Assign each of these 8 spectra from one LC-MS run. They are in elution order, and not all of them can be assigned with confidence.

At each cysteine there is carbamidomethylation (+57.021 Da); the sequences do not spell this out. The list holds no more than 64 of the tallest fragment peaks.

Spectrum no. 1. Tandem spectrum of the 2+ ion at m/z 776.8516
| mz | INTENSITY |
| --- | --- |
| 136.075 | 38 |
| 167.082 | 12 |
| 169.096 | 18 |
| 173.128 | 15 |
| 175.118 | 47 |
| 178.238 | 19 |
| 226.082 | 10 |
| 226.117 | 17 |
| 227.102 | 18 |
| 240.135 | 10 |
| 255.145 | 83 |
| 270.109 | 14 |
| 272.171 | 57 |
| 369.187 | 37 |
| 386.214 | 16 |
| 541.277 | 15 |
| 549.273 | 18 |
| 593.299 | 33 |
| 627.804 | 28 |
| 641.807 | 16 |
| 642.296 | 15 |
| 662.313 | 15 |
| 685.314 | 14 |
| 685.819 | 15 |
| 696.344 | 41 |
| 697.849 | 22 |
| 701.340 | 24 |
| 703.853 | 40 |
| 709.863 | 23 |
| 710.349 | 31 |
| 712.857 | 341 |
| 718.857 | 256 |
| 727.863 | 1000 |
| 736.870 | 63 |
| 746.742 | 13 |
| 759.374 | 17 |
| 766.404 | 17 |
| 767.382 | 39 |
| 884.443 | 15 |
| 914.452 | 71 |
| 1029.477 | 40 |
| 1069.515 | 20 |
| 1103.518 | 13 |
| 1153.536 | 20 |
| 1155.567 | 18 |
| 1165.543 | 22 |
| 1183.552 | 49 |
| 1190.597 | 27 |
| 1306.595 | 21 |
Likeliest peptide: LSS[+79.9663]RDFAFYNPR, fairly high or LS[+79.9663]SRDFAFYNPR, very low
Molecular formula: C67H98N19O22P
Error: +1.0 ppm
Backbone bonds with an ion: 9 of 11
Observed mass: 1551.689 Da
Peak labels (first sequence):
727.863: precursor-98^2+
255.145: y2-17
914.452: y7
272.171: y2
1183.552: b10-98
175.118: y1
696.344: y5
1029.477: y8
767.382: y6
136.075: imm. Y
369.187: y3-17
593.299: y9^2+
627.804: y10-98^2+
1069.515: b9-98
549.273: y4
759.374: b7-98
386.214: y3
173.128: a2
541.277: b5-98

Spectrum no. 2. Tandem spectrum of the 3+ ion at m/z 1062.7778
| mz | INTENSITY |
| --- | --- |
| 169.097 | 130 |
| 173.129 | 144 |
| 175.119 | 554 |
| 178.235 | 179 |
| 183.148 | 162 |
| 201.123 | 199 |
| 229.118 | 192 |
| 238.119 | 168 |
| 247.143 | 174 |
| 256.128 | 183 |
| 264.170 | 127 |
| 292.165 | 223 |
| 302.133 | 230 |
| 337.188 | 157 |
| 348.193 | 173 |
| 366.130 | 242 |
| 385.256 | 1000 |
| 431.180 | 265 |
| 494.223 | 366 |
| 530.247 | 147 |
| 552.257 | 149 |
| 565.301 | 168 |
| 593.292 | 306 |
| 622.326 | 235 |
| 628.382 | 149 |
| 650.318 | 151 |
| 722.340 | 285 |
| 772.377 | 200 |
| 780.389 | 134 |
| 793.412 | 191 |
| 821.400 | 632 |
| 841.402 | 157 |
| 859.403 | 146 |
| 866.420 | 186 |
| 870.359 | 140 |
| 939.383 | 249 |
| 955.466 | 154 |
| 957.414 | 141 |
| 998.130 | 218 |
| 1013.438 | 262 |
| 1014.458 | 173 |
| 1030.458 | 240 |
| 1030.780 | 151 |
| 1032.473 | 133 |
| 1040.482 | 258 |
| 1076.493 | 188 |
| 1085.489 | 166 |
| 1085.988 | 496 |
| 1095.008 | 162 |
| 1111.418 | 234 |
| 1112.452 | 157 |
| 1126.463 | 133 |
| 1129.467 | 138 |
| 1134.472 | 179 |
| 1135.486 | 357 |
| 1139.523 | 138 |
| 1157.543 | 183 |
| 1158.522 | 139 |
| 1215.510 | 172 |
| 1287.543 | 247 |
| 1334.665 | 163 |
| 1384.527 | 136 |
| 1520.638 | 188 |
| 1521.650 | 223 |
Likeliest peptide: KYSDVEVPASVTGHSFASDGDS[+79.9663]GTCS[+79.9663]PLR, medium
Observed mass: 3185.312 Da
Peak labels:
385.256: y3
821.400: b7
175.119: y1
494.223: b4
593.292: b5
722.340: b6
431.180: SDVE internal
939.383: y8-98
366.130: YSD internal
1111.418: y10-98
302.133: SDV internal
292.165: b2
772.377: y7-98
793.412: a7
256.128: PAS internal
1134.472: y22-98^2+
238.119: PAS-18 internal
565.301: a5
552.257: y4
530.247: b10-17^2+
870.359: y7
1384.527: y13-98
264.170: a2

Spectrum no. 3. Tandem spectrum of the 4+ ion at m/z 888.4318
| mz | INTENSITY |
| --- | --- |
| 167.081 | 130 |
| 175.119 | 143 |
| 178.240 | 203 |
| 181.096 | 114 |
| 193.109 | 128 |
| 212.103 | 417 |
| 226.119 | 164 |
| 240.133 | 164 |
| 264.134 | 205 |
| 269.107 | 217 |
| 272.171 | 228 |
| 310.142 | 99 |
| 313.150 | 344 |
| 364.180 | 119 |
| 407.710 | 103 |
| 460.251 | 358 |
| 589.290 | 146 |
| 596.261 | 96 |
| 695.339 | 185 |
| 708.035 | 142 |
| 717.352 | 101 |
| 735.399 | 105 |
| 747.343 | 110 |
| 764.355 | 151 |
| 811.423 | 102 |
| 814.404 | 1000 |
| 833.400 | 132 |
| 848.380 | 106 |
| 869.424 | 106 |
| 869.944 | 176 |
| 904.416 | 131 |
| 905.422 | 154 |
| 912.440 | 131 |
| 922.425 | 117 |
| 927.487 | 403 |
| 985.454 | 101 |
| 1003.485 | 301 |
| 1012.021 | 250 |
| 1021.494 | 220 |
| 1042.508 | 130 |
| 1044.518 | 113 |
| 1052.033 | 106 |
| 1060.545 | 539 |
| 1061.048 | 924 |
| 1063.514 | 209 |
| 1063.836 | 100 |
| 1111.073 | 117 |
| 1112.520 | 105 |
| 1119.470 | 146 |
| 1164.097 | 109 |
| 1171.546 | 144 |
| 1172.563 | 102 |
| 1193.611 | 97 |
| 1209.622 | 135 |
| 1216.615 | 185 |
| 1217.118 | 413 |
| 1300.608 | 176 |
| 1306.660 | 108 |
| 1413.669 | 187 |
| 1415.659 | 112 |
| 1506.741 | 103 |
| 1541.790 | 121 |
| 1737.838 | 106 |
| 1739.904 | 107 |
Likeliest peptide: EKS[+79.9663]PPDQSAVPNTPPSTPVKLEEDLPQEPTSR, fairly high or EKSPPDQS[+79.9663]AVPNTPPSTPVKLEEDLPQEPTSR, very low
Molecular formula: C149H241N40O58P
Error: +3.0 ppm
Backbone bonds with an ion: 16 of 31
Observed mass: 3549.698 Da
Peak labels (first sequence):
814.404: y7
1061.048: y19^2+ isotope
1060.545: y19^2+
212.103: PN internal
1217.118: y22^2+ isotope
927.487: y8
460.251: y4
313.150: PNT internal
1012.021: y18^2+
1021.494: b10-98
1063.514: b29^3+
1413.669: y12
1216.615: y22^2+
1300.608: y11
240.133: b2-18
226.119: PQ internal
764.355: b7-98
589.290: y5
1119.470: b10
1171.546: y10
175.119: y1
1042.508: y9
1541.790: y13
922.425: b9-98
1111.073: y20^2+
1052.033: y19-17^2+
848.380: b16-17^2+
1506.741: y28-17^2+
407.710: y7^2+
811.423: y22^3+
717.352: y6

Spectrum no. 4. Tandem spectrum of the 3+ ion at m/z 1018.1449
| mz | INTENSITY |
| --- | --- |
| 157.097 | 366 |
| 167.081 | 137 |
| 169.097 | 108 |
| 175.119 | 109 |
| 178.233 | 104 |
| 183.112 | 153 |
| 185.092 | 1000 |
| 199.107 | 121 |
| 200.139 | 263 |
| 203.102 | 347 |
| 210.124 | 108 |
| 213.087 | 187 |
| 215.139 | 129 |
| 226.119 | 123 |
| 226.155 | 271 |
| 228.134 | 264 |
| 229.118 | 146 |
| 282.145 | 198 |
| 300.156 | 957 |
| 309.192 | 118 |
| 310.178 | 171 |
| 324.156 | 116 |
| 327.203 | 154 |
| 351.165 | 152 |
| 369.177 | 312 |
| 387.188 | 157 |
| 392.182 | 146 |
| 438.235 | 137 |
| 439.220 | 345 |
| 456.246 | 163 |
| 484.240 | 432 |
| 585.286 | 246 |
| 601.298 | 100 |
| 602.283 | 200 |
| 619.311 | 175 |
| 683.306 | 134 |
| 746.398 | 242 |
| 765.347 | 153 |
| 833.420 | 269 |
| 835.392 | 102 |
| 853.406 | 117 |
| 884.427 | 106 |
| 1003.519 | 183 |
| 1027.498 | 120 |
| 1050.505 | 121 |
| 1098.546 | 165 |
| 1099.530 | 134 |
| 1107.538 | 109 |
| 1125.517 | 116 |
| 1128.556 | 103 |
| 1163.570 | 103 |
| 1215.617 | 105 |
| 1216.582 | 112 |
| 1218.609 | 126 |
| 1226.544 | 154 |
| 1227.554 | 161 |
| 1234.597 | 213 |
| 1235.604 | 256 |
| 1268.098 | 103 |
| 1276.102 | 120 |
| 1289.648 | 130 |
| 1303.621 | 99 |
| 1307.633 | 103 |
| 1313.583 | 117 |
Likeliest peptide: QVVEYYASQGIS[+79.9663]PGAPRPSTPAMTPSPSP, medium or QVVEYYASQGISPGAPRPST[+79.9663]PAMTPSPSP, very low
Observed mass: 3051.413 Da
Peak labels (first sequence):
185.092: y2-18
300.156: y3
484.240: y5
203.102: y2
439.220: b4-17
369.177: y4-18
228.134: b2
200.139: a2
585.286: y6
602.283: b5-17
282.145: y3-18
619.311: b5
310.178: b3-17
456.246: b4
387.188: y4
327.203: b3
765.347: b6-17
229.118: VE internal
392.182: VEY internal
438.235: b4-18
226.119: PGA internal
199.107: TP internal
1276.102: b24-18^2+
309.192: b3-18
853.406: b7
1125.517: b10
210.124: b2-18
169.097: AP internal
884.427: y9
1307.633: b12-98
835.392: b7-18
601.298: b5-18

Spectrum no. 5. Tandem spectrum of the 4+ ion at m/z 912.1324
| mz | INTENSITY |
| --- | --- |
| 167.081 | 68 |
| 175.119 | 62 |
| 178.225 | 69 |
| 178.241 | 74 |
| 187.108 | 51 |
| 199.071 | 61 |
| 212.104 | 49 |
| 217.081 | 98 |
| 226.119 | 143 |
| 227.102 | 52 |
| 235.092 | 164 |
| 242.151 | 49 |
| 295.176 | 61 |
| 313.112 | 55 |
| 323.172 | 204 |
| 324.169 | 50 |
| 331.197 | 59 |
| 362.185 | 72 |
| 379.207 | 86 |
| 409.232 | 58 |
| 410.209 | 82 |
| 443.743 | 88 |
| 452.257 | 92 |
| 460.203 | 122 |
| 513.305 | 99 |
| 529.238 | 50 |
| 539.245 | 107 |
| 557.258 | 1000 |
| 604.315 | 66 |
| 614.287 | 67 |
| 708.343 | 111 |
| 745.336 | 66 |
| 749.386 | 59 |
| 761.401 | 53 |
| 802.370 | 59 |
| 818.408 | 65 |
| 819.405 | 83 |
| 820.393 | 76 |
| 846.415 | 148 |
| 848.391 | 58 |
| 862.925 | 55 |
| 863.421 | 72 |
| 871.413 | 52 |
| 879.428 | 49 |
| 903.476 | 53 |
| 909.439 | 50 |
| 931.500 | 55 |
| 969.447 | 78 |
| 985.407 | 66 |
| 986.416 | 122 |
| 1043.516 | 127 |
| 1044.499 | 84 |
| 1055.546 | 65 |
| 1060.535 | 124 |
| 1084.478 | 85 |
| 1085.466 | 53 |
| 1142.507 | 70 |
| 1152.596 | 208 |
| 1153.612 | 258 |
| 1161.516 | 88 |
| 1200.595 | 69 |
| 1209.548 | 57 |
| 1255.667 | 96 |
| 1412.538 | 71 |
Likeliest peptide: QLHIEGAS[+79.9663]LELS[+79.9663]DDDTESKTSDVNDTQPPQSE, very low or QLHIEGAS[+79.9663]LELSDDDTESKTS[+79.9663]DVNDTQPPQSE, very low or QLHIEGASLELSDDDTES[+79.9663]KTS[+79.9663]DVNDTQPPQSE, very low or QLHIEGAS[+79.9663]LELSDDDTES[+79.9663]KTSDVNDTQPPQSE, very low
Observed mass: 3644.500 Da
Peak labels (first sequence):
557.258: y5
323.172: QPP internal
235.092: y2
1060.535: b10-98
460.203: y4
539.245: y5-18
217.081: y2-18
379.207: b3
362.185: b3-17
604.315: b5-17
818.408: b8-98
749.386: b7
931.500: b9-98
242.151: b2

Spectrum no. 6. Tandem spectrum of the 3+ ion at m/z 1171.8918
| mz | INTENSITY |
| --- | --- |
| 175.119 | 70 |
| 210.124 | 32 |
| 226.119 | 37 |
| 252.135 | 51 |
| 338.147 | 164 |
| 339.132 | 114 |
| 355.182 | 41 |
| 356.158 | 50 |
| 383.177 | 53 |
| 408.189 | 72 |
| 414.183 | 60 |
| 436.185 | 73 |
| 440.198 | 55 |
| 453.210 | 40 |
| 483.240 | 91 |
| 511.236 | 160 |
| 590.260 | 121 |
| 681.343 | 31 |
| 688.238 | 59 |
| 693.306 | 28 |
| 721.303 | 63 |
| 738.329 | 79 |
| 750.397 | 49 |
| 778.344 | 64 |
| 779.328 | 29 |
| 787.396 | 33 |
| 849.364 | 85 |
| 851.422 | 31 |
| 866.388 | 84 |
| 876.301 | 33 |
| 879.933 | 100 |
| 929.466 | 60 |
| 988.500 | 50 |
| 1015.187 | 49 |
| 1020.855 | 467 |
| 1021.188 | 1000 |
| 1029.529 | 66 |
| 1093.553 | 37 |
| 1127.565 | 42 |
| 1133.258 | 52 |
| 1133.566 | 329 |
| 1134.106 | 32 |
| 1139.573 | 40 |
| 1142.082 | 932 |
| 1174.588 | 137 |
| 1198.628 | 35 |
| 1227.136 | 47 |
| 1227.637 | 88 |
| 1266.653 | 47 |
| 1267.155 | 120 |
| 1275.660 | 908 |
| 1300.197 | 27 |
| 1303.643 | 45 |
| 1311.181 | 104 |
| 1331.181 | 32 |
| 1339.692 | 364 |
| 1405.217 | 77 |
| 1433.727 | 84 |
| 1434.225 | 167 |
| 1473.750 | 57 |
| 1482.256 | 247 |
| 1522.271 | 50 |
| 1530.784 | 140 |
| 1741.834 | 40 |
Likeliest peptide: QSGT[+79.9663]PPGMGAPGIPGASIVGGAGGREPSTTSGGGQLNR, medium or QS[+79.9663]GTPPGMGAPGIPGASIVGGAGGREPSTTSGGGQLNR, very low
Observed mass: 3512.654 Da
Peak labels (first sequence):
1142.082: y25^2+
1275.660: y28^2+
1339.692: y30^2+
1133.566: y25-17^2+
1482.256: y33^2+
1434.225: y32^2+ isotope
511.236: PPGMGA internal
1530.784: y34^2+
1174.588: y12
1267.155: y28-17^2+
1311.181: y29^2+
879.933: y19^2+
1227.637: y27^2+ isotope
1433.727: y32^2+
866.388: b10-98
738.329: b8-98
1405.217: y31^2+
175.119: y1
1029.529: y22^2+
414.183: PGMGA internal
929.466: y20^2+
688.238: b7-17
1473.750: y33-17^2+
440.198: PPGMG internal
383.177: PPGM internal
252.135: PPG internal
356.158: b4-98
1522.271: y34-17^2+
1227.136: y27^2+
1266.653: y28-18^2+
1303.643: y13
453.210: b5-98
1741.834: y19-17
1093.553: y24^2+
226.119: GAP internal
1198.628: y26^2+
787.396: y16^2+
876.301: b9-17
1331.181: y30-17^2+
851.422: y18^2+

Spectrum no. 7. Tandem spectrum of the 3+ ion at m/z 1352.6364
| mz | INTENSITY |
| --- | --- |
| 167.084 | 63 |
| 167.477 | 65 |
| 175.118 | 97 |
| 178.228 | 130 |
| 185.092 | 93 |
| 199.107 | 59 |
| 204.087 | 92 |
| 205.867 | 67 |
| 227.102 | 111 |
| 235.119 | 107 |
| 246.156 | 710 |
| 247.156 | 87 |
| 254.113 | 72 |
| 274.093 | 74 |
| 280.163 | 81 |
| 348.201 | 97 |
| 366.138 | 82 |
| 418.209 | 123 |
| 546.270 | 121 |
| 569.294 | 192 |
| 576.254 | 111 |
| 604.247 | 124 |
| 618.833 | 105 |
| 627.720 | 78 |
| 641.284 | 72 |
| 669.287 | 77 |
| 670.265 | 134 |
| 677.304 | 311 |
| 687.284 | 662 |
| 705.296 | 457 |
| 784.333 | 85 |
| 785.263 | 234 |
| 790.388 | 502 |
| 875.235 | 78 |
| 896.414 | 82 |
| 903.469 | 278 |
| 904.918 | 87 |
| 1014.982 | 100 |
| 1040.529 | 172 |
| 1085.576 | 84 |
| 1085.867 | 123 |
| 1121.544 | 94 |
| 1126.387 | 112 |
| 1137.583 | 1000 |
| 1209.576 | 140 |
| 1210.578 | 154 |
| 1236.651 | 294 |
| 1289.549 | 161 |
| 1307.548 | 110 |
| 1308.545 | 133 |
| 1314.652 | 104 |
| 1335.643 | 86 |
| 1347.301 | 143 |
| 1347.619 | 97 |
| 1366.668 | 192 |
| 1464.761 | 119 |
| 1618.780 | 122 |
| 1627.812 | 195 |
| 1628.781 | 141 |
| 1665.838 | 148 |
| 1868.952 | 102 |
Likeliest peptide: EPS[+79.9663]GNHTPPQLSPSLSQSTYTTGGSLDVPHIIMQGDAR, low or EPSGNHT[+79.9663]PPQLSPSLSQSTYTTGGSLDVPHIIMQGDAR, very low or EPSGNHTPPQLS[+79.9663]PSLSQSTYTTGGSLDVPHIIMQGDAR, very low
Observed mass: 4054.887 Da
Peak labels (first sequence):
1137.583: y10
246.156: y2
790.388: y7
705.296: b7-98
677.304: y6
1236.651: y11
903.469: y8
785.263: b7-18
569.294: y10^2+
1040.529: y9
1665.838: y16
1308.545: b12-18 isotope
604.247: b6-98
418.209: y4
546.270: y5
1464.761: y13
227.102: b2
1307.548: b12-18
235.119: PH internal
618.833: y11^2+
175.118: y1
348.201: PHI internal
185.092: SP internal
199.107: a2

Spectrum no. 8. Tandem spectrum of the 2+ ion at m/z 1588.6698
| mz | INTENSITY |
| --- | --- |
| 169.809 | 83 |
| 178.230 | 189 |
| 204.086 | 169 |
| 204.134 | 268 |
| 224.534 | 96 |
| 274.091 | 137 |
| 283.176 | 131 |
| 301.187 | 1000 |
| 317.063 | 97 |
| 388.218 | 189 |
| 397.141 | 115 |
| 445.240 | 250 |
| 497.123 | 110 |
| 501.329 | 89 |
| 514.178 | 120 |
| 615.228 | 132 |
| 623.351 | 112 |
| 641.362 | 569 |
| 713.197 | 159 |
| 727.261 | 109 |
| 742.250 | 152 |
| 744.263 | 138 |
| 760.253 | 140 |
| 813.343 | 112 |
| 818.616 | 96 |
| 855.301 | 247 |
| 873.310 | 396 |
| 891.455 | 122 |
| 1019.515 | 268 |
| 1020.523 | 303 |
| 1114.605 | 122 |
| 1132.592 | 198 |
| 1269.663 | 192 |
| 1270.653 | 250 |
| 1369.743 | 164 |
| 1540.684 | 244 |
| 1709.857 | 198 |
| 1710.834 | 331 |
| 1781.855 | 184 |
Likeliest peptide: [+42.0106]-ASES[+79.9663]DTEEFYDAPEDVHLGTGYPVGSPGK, low or [+42.0106]-AS[+79.9663]ESDTEEFYDAPEDVHLGTGYPVGSPGK, very low or [+42.0106]-ASESDT[+79.9663]EEFYDAPEDVHLGTGYPVGSPGK, very low
Observed mass: 3175.325 Da
Peak labels (first sequence):
301.187: y3
641.362: y7
873.310: b8-98
1020.523: y11 isotope
1019.515: y11
204.134: y2
445.240: y5
1709.857: y17
1132.592: y12
1269.663: y13
388.218: y4
713.197: b6
744.263: b7-98
615.228: b6-98
283.176: y3-18
1114.605: y12-18
514.178: b5-98
623.351: y7-18
497.123: b4

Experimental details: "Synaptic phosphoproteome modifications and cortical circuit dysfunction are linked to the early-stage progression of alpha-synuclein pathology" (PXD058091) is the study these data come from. The sample under study is from Mus musculus. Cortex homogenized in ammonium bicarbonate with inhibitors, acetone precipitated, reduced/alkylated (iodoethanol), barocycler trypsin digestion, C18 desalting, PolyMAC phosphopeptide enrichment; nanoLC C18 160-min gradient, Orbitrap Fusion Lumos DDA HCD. Sample details: strain: C57; material: sensorimotor cortex homogenate; treatment: alpha-synuclein preformed fibrils; time: 3 months post-injection; extract: phosphopeptide enrichment (PolyMAC). Proteolytic enzyme: trypsin. Note that the data were acquired on Orbitrap Fusion Lumos with HCD fragmentation.